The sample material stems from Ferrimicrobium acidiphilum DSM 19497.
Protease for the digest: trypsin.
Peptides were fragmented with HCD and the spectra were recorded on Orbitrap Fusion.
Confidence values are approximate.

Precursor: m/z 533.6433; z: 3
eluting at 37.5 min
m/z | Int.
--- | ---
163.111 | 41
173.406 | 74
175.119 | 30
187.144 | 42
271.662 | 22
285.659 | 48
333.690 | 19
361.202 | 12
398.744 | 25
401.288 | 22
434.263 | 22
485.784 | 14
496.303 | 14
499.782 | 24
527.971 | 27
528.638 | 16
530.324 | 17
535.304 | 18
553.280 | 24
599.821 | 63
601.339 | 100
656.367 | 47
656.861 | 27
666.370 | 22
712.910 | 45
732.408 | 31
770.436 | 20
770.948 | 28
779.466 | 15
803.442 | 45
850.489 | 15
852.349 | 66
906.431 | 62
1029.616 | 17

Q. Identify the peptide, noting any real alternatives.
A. RRQELIAMAELLR (confidence 0.99)

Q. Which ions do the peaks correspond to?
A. 175.119 is y1, 285.659 is b4++, 333.690 is b5-NH3++, 398.744 is b6++, 401.288 is y3, 434.263 is b7++, 499.782 is b8++, 527.971 is p-NH3+++, 530.324 is y4, 535.304 is b9++, 553.280 is b4-NH3, 599.821 is b10++, 656.367 is b11++, 666.370 is b5-NH3, 712.910 is b12++, 732.408 is y6, 779.466 is b6-NH3, 803.442 is y7, 850.489 is b7-NH3, 1029.616 is y9

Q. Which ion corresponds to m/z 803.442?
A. mz=803.442; ion=y7; description=the last 7 residues (AMAELLR), charge 1+